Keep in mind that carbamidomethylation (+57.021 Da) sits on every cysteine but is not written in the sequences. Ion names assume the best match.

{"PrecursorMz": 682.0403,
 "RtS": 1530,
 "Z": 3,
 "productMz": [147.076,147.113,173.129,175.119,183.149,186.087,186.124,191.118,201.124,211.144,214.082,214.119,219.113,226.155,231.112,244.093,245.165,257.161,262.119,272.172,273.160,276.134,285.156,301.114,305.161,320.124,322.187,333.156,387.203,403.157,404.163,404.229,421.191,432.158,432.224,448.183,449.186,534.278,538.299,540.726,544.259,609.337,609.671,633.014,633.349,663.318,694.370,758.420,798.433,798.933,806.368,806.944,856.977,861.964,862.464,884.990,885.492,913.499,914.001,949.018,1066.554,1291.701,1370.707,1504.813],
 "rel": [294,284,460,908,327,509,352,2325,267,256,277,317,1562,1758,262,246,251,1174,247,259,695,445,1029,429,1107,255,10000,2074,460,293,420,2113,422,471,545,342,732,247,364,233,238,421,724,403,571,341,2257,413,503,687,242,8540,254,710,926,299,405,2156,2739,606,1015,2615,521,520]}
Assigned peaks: 175.119: y(1) +R, 322.187: y(2) +F, 694.370: y(11)²⁺, 758.420: y(12)²⁺ +K, 806.944: y(13)²⁺ +P, 884.990: y(15)²⁺ +GV, 913.499: y(16)²⁺ +G, 609.337: y(16)³⁺, 949.018: y(17)²⁺ +A, 633.014: y(17)³⁺, 219.113: b(2) +FA, 276.134: b(3) +G, 333.156: b(4) +G, 432.224: b(5) +V, 861.964: b(16)²⁺, 305.161: y(2)-NH3, 1370.707: y(11)-NH3, 798.433: y(13)-NH3²⁺, 191.118: a(2), 404.229: a(5), 183.149: int. PI-CO, 186.087: int. AGG, 211.144: int. PI, 214.119: int. GGV, 226.155: int. PK, 244.093: int. EN, 285.156: int. AGGV, 609.671: y(16)³⁺+i, 633.349: y(17)³⁺+i, 798.933: y(13)-NH3²⁺+i, 862.464: b(16)²⁺+i, 885.492: y(15)²⁺+i, 914.001: y(16)²⁺+i
Top hit: FAGGVPKPIVLREENN(+0.98)FR (99%)
Monoisotopic mass: 2043.0902 Da | Precursor error: +4.4 ppm | Share of listed intensity explained: 77% | Backbone bonds with an ion: 9 of 17 | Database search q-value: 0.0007 | From protein: Aminotransferase (COPRO5265_1194, B5Y9Q5) | Protein positions: 134-151 | Order not fixed by the main ion series: P8-N16

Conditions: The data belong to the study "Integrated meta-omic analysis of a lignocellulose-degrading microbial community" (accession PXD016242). The digestion used trypsin. The measurements used Q Exactive as the mass spectrometer and HCD for fragmentation.